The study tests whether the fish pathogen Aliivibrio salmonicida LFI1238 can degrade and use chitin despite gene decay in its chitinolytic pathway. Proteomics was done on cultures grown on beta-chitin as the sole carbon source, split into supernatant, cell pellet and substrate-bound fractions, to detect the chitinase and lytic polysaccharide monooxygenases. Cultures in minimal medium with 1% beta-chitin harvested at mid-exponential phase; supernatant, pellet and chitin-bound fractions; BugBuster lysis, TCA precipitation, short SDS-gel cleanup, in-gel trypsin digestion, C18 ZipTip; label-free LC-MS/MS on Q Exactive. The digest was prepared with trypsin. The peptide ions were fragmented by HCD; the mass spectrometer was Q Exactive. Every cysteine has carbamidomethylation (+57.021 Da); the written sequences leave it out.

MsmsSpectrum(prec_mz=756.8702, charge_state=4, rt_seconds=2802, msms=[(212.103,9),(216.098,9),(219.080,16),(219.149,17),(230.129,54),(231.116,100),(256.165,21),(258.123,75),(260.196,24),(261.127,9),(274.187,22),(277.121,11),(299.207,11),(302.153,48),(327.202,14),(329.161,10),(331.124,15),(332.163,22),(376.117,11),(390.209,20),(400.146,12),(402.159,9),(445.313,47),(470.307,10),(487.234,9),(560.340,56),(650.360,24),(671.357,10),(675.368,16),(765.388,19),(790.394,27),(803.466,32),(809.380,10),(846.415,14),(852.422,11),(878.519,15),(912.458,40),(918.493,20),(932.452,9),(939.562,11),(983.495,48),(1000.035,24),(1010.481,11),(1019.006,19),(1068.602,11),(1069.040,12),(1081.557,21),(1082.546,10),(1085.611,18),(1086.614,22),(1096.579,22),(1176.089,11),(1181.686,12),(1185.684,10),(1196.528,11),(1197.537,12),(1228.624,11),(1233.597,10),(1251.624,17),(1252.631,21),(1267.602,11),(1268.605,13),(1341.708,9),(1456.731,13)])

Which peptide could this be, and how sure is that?
MVAWADSGAVGHTWVDLFYKDDN[Deamidated]GKIK (confidence 99%)

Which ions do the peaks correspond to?
260.196 = y2, 445.313 = y4, 560.340 = y5, 675.368 = y6, 790.394 = y7, 918.493 = y8, 1081.557 = y9, 1228.624 = y10, 1341.708 = y11, 671.357 = y11 2+, 1456.731 = y12, 1019.006 = y17 2+, 1176.089 = y21 2+, 1233.597 = y22 2+, 846.415 = y23 3+, 231.116 = b2, 302.153 = b3, 216.098 = internal-SGA, 299.207 = internal-GKI, 329.161 = internal-AWA, 331.124 = internal-ADSG

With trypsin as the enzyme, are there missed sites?
No cut occurred after K20 and K25, so the count is 2.

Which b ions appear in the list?
b2 and b3.